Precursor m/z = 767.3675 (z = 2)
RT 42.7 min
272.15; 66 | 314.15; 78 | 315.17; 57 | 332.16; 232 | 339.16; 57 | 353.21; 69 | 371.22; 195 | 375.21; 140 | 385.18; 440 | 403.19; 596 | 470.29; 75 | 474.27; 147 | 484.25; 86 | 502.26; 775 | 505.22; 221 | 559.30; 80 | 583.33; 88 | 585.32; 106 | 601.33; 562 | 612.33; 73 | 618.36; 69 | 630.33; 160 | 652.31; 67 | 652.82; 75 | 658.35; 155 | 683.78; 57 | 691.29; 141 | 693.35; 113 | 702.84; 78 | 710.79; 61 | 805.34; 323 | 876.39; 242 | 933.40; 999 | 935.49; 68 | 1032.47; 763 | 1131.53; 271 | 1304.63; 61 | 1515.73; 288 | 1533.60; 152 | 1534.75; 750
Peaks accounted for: 933.40 (y9) | 502.26 (b5) | 1032.47 (y10) | 403.19 (b4) | 601.33 (b6) | 385.18 (b4-H2O) | 805.34 (y7) | 1131.53 (y11) | 876.39 (y8) | 332.16 (b3) | 505.22 (y5) | 658.35 (b7) | 474.27 (a5) | 691.29 (y6) | 583.33 (b6-H2O) | 484.25 (b5-H2O) | 314.15 (b3-H2O) | 652.82 (y13 2+ 13C) | 652.31 (y13 2+) | 315.17 (y3-H2O)
Potential peptides:
- MVTAVVGANWGDEGK, confident
Explained intensity: 70% | Bonds covered: 9 of 14 | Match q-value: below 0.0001 | Precursor neutral mass: 1532.720 Da | Stretches of unproven order: M1-V2, G11-K15

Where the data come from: Digestion enzyme: trypsin.